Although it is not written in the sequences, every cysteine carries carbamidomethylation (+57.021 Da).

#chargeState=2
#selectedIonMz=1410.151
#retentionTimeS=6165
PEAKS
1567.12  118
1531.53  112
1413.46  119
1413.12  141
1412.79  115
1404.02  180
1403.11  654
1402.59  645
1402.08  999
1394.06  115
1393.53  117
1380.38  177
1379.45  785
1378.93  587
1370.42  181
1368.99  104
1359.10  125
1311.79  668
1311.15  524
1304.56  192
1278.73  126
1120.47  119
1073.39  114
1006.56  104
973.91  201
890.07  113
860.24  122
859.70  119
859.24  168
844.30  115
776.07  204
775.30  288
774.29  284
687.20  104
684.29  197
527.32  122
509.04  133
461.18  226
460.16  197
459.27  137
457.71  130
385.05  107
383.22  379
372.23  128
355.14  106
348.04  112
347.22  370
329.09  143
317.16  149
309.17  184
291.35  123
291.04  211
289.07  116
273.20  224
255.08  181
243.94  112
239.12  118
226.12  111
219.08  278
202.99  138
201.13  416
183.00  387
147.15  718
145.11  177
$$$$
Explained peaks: y1 = 147.15, b2-H2O = 183.00, b2 = 201.13, y3-NH3 = 355.14, y3 = 372.23, y4 = 459.27, a5 = 527.32, b6 = 684.29, y6 = 687.20, y7 = 774.29, b7 = 844.30, y10 = 1073.39, parent-NH3^2 = 1402.08, y13 = 1402.59
Candidate: EAPKEECPEAM[Oxidation]EVETSVISIDSPQK (highly likely)
Modified residues: oxidation on M11 | Chemical formula: C117H191N29O47S2 | Calculated monoisotopic mass: 2818.2889 Da | Intensity explained: 30% | Cleavages seen: 10 of 24 | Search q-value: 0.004 | Neutral mass: 2818.287 Da | Order not fixed by the main ion series: E1-A2, P3-E6, P8-E12, V13-T15, S16-I18, I20-D21, P23-Q24

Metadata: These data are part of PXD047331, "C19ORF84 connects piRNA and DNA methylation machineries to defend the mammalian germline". In terms of species, the sample is from Mus musculus. The sample was digested using trypsin. Fragment spectra were generated by HCD and measured on Orbitrap Fusion Lumos. Fragment m/z values are accurate only to about 0.5.